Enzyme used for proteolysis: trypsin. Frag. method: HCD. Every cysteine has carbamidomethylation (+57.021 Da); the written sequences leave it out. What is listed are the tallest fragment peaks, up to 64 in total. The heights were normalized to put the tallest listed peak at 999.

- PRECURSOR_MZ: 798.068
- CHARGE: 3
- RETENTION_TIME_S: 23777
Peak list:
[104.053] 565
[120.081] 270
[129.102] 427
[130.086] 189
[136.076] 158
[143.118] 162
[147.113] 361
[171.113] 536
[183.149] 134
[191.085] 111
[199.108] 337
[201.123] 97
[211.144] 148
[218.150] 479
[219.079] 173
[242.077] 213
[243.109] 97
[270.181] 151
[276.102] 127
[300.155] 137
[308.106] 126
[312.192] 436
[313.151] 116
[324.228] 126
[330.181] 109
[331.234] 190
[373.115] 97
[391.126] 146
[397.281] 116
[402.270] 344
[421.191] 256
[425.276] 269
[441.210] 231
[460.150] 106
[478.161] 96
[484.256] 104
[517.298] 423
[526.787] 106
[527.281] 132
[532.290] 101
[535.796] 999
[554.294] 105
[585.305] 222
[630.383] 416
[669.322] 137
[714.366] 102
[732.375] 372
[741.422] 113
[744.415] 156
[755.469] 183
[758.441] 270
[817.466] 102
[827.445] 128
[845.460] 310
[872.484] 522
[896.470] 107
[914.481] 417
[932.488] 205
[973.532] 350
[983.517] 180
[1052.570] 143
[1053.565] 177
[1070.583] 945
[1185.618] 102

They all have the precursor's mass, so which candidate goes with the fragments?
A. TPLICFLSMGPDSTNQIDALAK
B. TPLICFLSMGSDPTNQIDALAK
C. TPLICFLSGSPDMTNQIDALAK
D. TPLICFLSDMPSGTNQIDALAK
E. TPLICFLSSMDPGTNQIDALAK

Option B: TPLICFLSMGSDPTNQIDALAK.

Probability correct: 99%
Peaks accounted for: 147.113 (y1+), 218.150 (y2+), 331.234 (y3+), 402.270 (y4+), 517.298 (y5+), 630.383 (y6+), 758.441 (y7+), 872.484 (y8+), 973.532 (y9+), 1070.583 (y10+), 535.796 (y10++), 1185.618 (y11+), 199.108 (b2+), 312.192 (b3+), 425.276 (b4+), 585.305 (b5+), 732.375 (b6+), 845.460 (b7+), 932.488 (b8+), 129.102 (y1-H2O+), 130.086 (y1-NH3+), 201.123 (y2-NH3+), 1052.570 (y10-H2O+), 1053.565 (y10-NH3+), 526.787 (y10-H2O++), 527.281 (y10-NH3++), 714.366 (b6-H2O+), 827.445 (b7-H2O+), 914.481 (b8-H2O+), 171.113 (a2+), 397.281 (a4+), 817.466 (a7+), 183.149 (int PL-CO), 191.085 (int SM-CO), 211.144 (int PL), 219.079 (int SM), 243.109 (int NQ), 276.102 (int SMG), 300.155 (int IDA), 308.106 (int CF), 313.151 (int PTN), 324.228 (int PLI), 391.126 (int MGSD), 421.191 (int ICF), 441.210 (int PTNQ), 484.256 (int PLIC), 554.294 (int PTNQI), 669.322 (int PTNQID), 744.415 (int PLICFL), 104.053 (imm M), 120.081 (imm F)